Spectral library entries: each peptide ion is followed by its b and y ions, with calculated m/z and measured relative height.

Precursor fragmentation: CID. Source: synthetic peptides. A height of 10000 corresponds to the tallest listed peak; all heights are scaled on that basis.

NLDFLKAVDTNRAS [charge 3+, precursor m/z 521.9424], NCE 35
[228.134,1400] <b2>
[332.156,300] <y6^2>
[343.161,300] <b3>
[366.208,100] <b6^2>
[401.727,100] <b7^2>
[447.231,300] <y4>
[451.261,500] <b8^2>
[481.257,400] <y9^2>
[490.230,600] <b4>
[508.774,600] <b9^2>
[537.799,800] <y10^2>
[548.279,400] <y5>
[559.298,200] <b10^2>
[603.314,200] <b5>
[611.333,2100] <y11^2>
[616.320,200] <b11^2>
[663.306,1200] <y6>
[668.846,10000] <y12^2>
[725.388,400] <y13^2>
[729.889,1700] <b13^2>
[731.409,1400] <b6>
[762.374,100] <y7>
[802.446,400] <b7>

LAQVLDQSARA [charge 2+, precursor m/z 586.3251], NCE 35
[185.128,300] <b2>
[246.156,1100] <y2>
[313.187,1600] <b3>
[317.193,900] <y3>
[324.159,200] <y6^2>
[380.701,400] <y7^2>
[404.225,1600] <y4>
[412.255,2100] <b4>
[494.265,2400] <y9^2>
[525.340,2700] <b5>
[529.783,2300] <y10^2>
[532.284,1500] <y5>
[541.801,10000] <b10^2>
[640.366,900] <b6>
[647.311,5098] <y6>
[760.395,4900] <y7>
[768.425,1000] <b7>
[855.457,600] <b8>
[859.463,2600] <y8>
[926.494,600] <b9>
[987.522,600] <y9>
[1058.559,100] <y10>

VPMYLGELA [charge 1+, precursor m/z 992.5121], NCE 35
[491.232,700] <b4>
[502.287,300] <y5>
[604.316,1700] <b5>
[661.338,800] <b6>
[665.350,700] <y6>
[790.380,5898] <b7>
[796.391,300] <y7>
[893.444,800] <y8>
[903.464,10000] <b8>

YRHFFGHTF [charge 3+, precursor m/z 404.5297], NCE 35
[166.086,1600] <y1>
[267.134,5000] <y2>
[302.653,1400] <b4^2>
[304.645,500] <y5^2>
[320.172,1100] <b2>
[376.187,1100] <b5^2>
[378.179,1899] <y6^2>
[446.709,200] <y7^2>
[457.231,9102] <b3>
[461.214,2000] <y4>
[473.228,10000] <b7^2>
[523.751,8398] <b8^2>
[604.299,1200] <b4>
[608.283,2100] <y5>
[751.367,500] <b5>
[755.351,300] <y6>
[808.389,700] <b6>

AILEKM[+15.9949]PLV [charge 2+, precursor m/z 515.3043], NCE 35
[185.128,1801] <b2>
[298.213,1100] <b3>
[328.223,1300] <y3>
[351.696,100] <b6^2>
[400.223,1100] <b7^2>
[423.244,9502] <y7^2>
[427.255,1200] <b4>
[456.765,10000] <b8^2>
[475.258,400] <y4>
[479.786,200] <y8^2>
[555.350,400] <b5>
[603.353,2200] <y5>
[702.385,1700] <b6>
[732.396,3000] <y6>
[799.438,300] <b7>
[845.480,5898] <y7>
[912.522,700] <b8>

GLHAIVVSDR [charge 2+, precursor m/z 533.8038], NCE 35
[175.119,1000] <y1>
[246.650,100] <b5^2>
[288.161,100] <y5^2>
[290.146,2300] <y2>
[296.184,100] <b6^2>
[308.172,2400] <b3>
[344.703,200] <y6^2>
[377.178,1200] <y3>
[379.209,2900] <b4>
[380.222,500] <y7^2>
[389.235,100] <b8^2>
[446.748,400] <b9^2>
[448.751,10000] <y8^2>
[476.246,3701] <y4>
[492.293,2500] <b5>
[505.293,2600] <y9^2>
[575.315,4399] <y5>
[591.361,1700] <b6>
[688.399,5498] <y6>
[690.430,1200] <b7>
[759.436,5298] <y7>
[777.462,400] <b8>
[892.489,600] <b9>
[896.495,300] <y8>

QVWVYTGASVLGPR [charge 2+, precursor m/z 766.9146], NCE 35
[228.134,300] <b2>
[272.172,900] <y2>
[329.193,2800] <y3>
[378.722,200] <y8^2>
[414.214,2100] <b3>
[429.246,400] <y9^2>
[442.277,2400] <y4>
[510.777,300] <y10^2>
[513.282,2000] <b4>
[541.346,1600] <y5>
[560.311,300] <y11^2>
[628.378,3301] <y6>
[653.351,2300] <y12^2>
[676.345,2200] <b5>
[699.415,2400] <y7>
[702.885,1899] <y13^2>
[756.436,2500] <y8>
[777.393,700] <b6>
[834.414,600] <b7>
[857.484,5898] <y9>
[905.452,1600] <b8>
[992.484,700] <b9>
[1020.547,10000] <y10>
[1091.552,600] <b10>
[1119.616,3401] <y11>
[1204.636,1899] <b11>
[1261.658,1100] <b12>
[1305.695,3799] <y12>
[1358.710,900] <b13>

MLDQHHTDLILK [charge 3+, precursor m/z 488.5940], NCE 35
[147.113,200] <y1>
[243.686,200] <y4^2>
[245.132,600] <b2>
[260.197,400] <y2>
[360.159,600] <b3>
[373.281,200] <y3>
[381.671,200] <b6^2>
[420.253,500] <y7^2>
[432.195,200] <b7^2>
[546.251,500] <b9^2>
[552.812,800] <y9^2>
[601.392,1801] <y5>
[602.793,1200] <b10^2>
[610.325,10000] <y10^2>
[625.276,100] <b5>
[659.335,700] <b11^2>
[666.867,7798] <y11^2>
[702.440,300] <y6>
[839.499,200] <y7>
[976.557,100] <y8>

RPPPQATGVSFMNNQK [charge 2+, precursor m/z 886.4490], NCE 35
[254.161,635] <b2>
[275.171,159] <y2>
[389.214,635] <y3>
[448.267,476] <b4>
[503.257,1111] <y4>
[563.271,1111] <y10^2>
[569.804,317] <b11^2>
[576.325,793] <b5>
[634.298,1428] <y5>
[635.324,793] <b12^2>
[647.362,952] <b6>
[662.819,952] <y12^2>
[692.346,635] <b13^2>
[748.410,1904] <b7>
[749.367,1904] <b14^2>
[759.872,635] <y14^2>
[781.366,1746] <y6>
[805.432,1904] <b8>
[808.398,1270] <y15^2>
[813.396,4761] <b15^2>
[868.398,10000] <y7>
[904.500,5239] <b9>
[967.467,317] <y8>
[991.532,2698] <b10>
[1024.488,952] <y9>
[1125.536,635] <y10>
[1138.600,3809] <b11>
[1196.573,476] <y11>
[1269.641,5396] <b12>
[1383.684,2856] <b13>
[1421.684,1111] <y13>
[1497.727,2063] <b14>
[1518.737,1746] <y14>
[1615.790,952] <y15>
[1625.785,793] <b15>